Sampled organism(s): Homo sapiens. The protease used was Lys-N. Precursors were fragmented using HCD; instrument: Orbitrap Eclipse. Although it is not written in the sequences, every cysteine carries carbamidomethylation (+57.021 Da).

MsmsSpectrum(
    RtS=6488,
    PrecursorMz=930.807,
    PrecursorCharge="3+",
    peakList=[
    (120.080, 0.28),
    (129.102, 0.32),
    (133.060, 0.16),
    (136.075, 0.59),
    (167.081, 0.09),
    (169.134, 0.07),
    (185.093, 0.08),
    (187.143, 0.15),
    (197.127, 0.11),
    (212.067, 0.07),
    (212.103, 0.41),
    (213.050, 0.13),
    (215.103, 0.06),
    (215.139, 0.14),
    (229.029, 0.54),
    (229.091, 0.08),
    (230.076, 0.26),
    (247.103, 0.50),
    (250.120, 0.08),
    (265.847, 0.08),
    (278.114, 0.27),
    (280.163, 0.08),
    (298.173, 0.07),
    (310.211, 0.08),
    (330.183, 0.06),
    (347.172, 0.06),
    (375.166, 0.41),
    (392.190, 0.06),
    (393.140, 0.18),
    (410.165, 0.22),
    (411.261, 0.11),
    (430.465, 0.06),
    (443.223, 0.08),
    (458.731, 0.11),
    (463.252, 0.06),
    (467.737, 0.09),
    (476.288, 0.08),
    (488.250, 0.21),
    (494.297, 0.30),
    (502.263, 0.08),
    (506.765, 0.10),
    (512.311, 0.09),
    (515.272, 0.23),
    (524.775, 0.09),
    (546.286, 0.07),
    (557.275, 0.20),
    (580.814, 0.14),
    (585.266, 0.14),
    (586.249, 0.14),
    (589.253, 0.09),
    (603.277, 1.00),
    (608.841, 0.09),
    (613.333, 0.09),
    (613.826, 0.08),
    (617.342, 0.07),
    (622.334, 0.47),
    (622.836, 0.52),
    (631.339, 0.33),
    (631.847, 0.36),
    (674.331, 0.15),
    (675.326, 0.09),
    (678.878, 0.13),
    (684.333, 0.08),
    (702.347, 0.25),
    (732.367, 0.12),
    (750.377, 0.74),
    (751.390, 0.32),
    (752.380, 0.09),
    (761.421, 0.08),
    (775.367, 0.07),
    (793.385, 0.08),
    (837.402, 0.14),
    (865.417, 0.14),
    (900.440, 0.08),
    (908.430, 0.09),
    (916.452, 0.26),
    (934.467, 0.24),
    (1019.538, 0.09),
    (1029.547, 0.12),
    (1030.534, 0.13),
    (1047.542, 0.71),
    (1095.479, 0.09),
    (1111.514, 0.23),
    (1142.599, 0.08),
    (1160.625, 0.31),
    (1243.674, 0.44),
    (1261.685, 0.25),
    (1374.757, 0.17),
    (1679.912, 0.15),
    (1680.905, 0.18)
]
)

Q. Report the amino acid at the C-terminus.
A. Asparagine [N].

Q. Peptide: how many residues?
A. 25 amino acid residues.

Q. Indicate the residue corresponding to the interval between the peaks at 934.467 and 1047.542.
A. The spacing of 113.075 matches leucine or isoleucine (L/I), whose residue mass is 113.084.

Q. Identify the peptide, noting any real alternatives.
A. {"KSQTTGFPSLITIFSAPNYLDVYNN": "99%"}

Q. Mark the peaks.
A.
603.277 → int. PNYLD
750.377 → b7
1047.542 → b10
136.075 → Y immonium
622.836 → b12-NH3²⁺
247.103 → y2
622.334 → b12-H2O²⁺
1243.674 → b12-H2O
212.103 → int. PN
375.166 → int. PNY
631.339 → b12²⁺
1160.625 → b11
120.080 → F immonium
278.114 → int. NY
916.452 → b9-H2O
230.076 → y2-NH3
1261.685 → b12
702.347 → int. PNYLDV
934.467 → b9
515.272 → b10-H2O²⁺
1111.514 → y9
410.165 → y3
488.250 → int. PNYL
393.140 → y3-NH3
1680.905 → b16 13C
1374.757 → b13
133.060 → y1
187.143 → int. IT-CO
1679.912 → b16
580.814 → b11²⁺
215.139 → int. IT
678.878 → b13-H2O²⁺
1030.534 → b10-NH3
732.367 → b7-H2O
1029.547 → b10-H2O
411.261 → int. PSLI
458.731 → b9-H2O²⁺
197.127 → int. IT-H2O
467.737 → b9²⁺
167.081 → int. PS-H2O
185.093 → int. PS
280.163 → int. PSL-H2O
229.091 → y2-H2O
761.421 → b14²⁺
250.120 → int. NY-CO
1142.599 → b11-H2O
546.286 → b5
298.173 → int. PSL
215.103 → int. DV